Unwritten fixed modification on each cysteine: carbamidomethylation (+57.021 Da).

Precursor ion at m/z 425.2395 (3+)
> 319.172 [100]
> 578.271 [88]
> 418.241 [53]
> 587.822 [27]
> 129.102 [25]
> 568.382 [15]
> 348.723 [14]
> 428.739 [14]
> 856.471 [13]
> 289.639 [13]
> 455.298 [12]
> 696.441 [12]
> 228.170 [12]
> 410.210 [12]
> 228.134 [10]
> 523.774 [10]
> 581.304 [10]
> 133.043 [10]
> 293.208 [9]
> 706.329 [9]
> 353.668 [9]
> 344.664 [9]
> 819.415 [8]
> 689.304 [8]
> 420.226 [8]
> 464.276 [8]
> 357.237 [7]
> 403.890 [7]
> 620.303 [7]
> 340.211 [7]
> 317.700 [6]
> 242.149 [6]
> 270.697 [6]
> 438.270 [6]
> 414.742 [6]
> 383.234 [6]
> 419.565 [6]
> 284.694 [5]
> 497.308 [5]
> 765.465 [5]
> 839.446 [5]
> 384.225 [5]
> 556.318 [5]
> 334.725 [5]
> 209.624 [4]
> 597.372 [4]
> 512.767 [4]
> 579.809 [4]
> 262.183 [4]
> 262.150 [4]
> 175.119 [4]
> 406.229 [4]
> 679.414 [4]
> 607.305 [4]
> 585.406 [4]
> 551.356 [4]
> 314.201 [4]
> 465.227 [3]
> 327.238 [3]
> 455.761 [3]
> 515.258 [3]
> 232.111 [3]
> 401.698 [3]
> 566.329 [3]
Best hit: VKVQLQCVGSR
Chance of being right: 99%
Elemental formula: C53H96N18O16S; Theoretical neutral mass: 1272.6972 Da; Precursor mass error: -0.4 ppm; Intensity explained: 76%; Neutral mass: 1272.697 Da; Residues whose order the peaks leave open: none
Assigned peaks:
y1 175.119
y2 262.150
y3 319.172
y4 418.241
y4^2 209.624
y5 578.271
y5^2 289.639
y6 706.329
y6^2 353.668
y7 819.415
y7^2 410.210
y9^2 523.774
y10^2 587.822
b2 228.170
b3 327.238
b4 455.298
b5 568.382
b5^2 284.694
b6 696.441
b6^2 348.723
b7 856.471
b7^2 428.739
y6-NH3 689.304
y6-H2O^2 344.664
y7-NH3^2 401.698
y9-NH3^2 515.258
b4-NH3 438.270
b5-NH3 551.356
b6-NH3 679.414
b6-NH3^2 340.211
b7-NH3 839.446
b7-NH3^2 420.226
prec-NH3^3 419.565
VQ internal 228.134
QL internal 242.149
Imm-C(cam) 133.043

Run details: Conditions of this sample: run type: standard. Fragmented by HCD. Material: synthetic peptides.